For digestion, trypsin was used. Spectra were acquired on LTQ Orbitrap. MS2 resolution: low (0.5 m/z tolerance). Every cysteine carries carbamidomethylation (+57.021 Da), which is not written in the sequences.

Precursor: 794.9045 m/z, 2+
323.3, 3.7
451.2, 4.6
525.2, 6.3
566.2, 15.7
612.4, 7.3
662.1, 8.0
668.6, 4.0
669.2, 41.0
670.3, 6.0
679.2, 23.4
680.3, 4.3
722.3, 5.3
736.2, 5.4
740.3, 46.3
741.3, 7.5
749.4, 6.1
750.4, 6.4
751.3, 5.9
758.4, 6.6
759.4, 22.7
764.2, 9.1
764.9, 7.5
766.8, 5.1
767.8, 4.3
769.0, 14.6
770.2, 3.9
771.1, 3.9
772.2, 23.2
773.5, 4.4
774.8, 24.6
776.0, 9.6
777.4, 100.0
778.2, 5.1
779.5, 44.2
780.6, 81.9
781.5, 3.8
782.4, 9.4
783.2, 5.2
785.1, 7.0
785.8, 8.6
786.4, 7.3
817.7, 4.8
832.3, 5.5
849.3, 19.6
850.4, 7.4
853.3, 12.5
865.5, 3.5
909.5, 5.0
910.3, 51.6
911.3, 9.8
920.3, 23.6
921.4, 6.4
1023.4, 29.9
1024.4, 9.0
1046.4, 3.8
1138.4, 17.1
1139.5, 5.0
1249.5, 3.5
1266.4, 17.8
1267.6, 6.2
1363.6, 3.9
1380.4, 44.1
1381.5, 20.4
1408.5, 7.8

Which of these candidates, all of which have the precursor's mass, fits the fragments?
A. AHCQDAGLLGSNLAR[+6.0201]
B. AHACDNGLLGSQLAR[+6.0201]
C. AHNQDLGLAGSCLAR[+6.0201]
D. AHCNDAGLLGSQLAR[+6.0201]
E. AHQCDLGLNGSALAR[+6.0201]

It's C: AHNQDLGLAGSCLAR[+6.0201].

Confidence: 99%
Explained peaks:
  451.2 b4
  525.2 y4
  566.2 b5
  662.1 b6-NH3
  669.2 y6
  670.3 y6 13C
  679.2 b6
  680.3 b6 13C
  722.3 y7-H2O
  736.2 b7
  740.3 y7
  741.3 y7 13C
  759.4 y14²⁺
  785.8 parent-H2O²⁺
  832.3 b8-NH3
  849.3 b8
  850.4 b8 13C
  853.3 y8
  910.3 y9
  911.3 y9 13C
  920.3 b9
  921.4 b9 13C
  1023.4 y10
  1024.4 y10 13C
  1046.4 b11-H2O
  1138.4 y11
  1139.5 y11 13C
  1249.5 y12-NH3
  1266.4 y12
  1267.6 y12 13C
  1363.6 y13-NH3
  1380.4 y13
  1381.5 y13 13C
  1408.5 b14